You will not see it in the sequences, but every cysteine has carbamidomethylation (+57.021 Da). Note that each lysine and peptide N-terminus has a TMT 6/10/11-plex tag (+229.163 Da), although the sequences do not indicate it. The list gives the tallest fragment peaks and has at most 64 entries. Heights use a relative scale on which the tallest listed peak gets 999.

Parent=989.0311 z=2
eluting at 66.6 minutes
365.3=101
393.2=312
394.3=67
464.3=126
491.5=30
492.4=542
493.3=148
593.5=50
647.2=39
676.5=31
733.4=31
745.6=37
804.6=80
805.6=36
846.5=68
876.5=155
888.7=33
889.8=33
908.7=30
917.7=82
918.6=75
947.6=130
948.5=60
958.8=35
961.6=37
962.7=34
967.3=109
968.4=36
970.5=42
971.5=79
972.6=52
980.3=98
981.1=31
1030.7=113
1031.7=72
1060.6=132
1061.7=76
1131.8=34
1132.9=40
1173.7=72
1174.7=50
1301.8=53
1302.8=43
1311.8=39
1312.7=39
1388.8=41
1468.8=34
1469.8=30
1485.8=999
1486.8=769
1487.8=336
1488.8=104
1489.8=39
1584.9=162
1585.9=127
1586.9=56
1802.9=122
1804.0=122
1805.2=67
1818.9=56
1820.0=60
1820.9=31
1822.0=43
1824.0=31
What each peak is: 846.5 y(7); 947.6 y(8); 1060.6 y(9); 1173.7 y(10); 1301.8 y(12); 1388.8 y(13); 1485.8 y(14); 1584.9 y(15); 393.2 b(1); 492.4 b(2); 676.5 b(4); 733.4 b(5); 804.6 b(6); 917.7 b(7); 1030.7 b(8); 1131.8 b(9); 1802.9 b(15); 1468.8 y(14)-NH3; 365.3 a(1); 464.3 a(2); 889.8 a(7); 980.3 precursor-H2O++; 394.3 b(1) isotope; 493.3 b(2) isotope; 805.6 b(6) isotope; 948.5 y(8) isotope; 1031.7 b(8) isotope; 1061.7 y(9) isotope; 1174.7 y(10) isotope; 1302.8 y(12) isotope; 1469.8 y(14)-NH3 isotope; 1486.8 y(14) isotope; 1585.9 y(15) isotope; 1804.0 b(15) isotope
Peptide call: YVPSGAIITTQQQADR
Assignment confidence: 0.99
Mods: only the fixed ones | Monoisotopic mass: 1976.0530 Da | Matched intensity: 73% | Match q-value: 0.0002 | Observed mass: 1976.048 Da | Order not fixed by the main ion series: T10-D15

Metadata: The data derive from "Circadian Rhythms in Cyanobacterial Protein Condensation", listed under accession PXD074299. The sample derives from Synechococcus elongatus PCC 7942 = FACHB-805. Peptides were generated by digestion with trypsin. Fragmentation by CID; spectra measured on Orbitrap Fusion Lumos. Low-resolution MS/MS; allow 0.5 m/z on fragment masses.